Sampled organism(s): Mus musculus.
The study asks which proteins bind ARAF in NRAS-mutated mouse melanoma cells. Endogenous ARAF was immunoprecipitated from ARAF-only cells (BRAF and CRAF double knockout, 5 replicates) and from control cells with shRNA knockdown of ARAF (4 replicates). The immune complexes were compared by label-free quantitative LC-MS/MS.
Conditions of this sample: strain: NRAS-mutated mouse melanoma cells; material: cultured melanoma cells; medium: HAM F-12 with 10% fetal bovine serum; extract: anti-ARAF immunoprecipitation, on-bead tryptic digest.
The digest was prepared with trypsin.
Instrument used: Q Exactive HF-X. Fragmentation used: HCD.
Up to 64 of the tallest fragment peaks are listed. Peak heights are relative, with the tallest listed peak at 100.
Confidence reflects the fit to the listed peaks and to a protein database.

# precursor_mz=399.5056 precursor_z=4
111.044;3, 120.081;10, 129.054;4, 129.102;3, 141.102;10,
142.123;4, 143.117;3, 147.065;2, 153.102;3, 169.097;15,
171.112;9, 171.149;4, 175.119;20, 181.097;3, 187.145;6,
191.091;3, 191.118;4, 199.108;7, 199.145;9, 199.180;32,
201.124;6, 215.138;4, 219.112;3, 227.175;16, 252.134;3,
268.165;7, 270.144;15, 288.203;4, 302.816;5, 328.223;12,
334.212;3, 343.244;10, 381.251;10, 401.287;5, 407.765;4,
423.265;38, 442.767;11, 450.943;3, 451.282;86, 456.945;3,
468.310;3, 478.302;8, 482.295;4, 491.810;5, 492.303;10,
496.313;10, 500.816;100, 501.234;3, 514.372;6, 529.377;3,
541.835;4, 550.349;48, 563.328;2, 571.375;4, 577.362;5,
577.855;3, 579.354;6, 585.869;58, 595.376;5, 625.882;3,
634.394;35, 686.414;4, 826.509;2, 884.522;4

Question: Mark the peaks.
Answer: {"175.119": "y1+ +R", "288.203": "y2+ +I", "529.377": "y4+ +LK", "343.244": "y5++ +R", "407.765": "y6++ +E", "451.282": "y7++ +S", "500.816": "y8++ +V", "334.212": "y8+++", "550.349": "y9++ +V", "585.869": "y10++ +A", "634.394": "y11++ +P", "423.265": "y11+++", "456.945": "y12+++ +T", "227.175": "b2+ +LI", "328.223": "b3+ +T", "496.313": "b5+ +PA", "595.376": "b6+ +V", "884.522": "y7-NH3+", "442.767": "y7-NH3++", "491.810": "y8-H2O++", "492.303": "y8-NH3++", "541.835": "y9-NH3++", "625.882": "y11-NH3++", "478.302": "b5-H2O+", "199.180": "a2+", "141.102": "internal PA-CO", "143.117": "internal AV-CO", "169.097": "internal PA", "171.112": "internal AV", "171.149": "internal VV-CO", "181.097": "internal TP-H2O", "187.145": "internal IT-CO", "199.108": "internal TP", "199.145": "internal VV", "215.138": "internal IT", "252.134": "internal TPA-H2O", "268.165": "internal PAV", "270.144": "internal TPA"}

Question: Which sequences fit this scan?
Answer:
* LITPAVVSERLKIR (0.99)

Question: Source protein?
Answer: Small ribosomal subunit protein eS25 (Rps25, P62852), residues 67 to 80.

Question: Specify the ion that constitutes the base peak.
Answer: At m/z 500.816: y8++, corresponding to the last 8 residues (VSERLKIR), charge 2+.

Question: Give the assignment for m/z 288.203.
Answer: m/z 288.203 is labelled y2+, which refers to the last 2 residues (IR), charge 1+.